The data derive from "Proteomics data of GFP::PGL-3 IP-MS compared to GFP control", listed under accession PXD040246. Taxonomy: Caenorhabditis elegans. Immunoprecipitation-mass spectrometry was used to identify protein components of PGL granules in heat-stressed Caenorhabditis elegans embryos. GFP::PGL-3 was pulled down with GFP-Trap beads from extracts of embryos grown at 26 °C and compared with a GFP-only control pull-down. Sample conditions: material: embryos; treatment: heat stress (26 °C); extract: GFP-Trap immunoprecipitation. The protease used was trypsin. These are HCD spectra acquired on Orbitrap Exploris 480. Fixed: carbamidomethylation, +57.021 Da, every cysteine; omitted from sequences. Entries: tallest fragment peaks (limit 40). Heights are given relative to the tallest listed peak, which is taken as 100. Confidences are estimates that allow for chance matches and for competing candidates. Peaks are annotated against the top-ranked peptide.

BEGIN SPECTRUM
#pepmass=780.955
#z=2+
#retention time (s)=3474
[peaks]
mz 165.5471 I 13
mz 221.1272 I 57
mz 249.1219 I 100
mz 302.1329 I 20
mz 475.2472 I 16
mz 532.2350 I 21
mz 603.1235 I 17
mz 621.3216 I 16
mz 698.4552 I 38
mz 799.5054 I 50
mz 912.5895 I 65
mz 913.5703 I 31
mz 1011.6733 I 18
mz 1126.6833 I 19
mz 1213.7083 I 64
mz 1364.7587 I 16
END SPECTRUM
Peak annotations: 698.46 y6, 799.51 y7, 912.59 y8, 1126.68 y10, 1213.71 y11, 249.12 b2, 532.24 b5-H2O, 221.13 a2, 302.13 int(VSD)
Interpretation: TFVSDVITPTLIVR
Conf.: firm, 99%
Other contenders: -
Elemental formula: C72H121N17O21
Cleavages seen: 6 of 13
Source protein: HEAT repeat-containing protein 1 homolog (toe-1, Q23495)
Residues: 1361-1374
Measured neutral mass: 1559.895 Da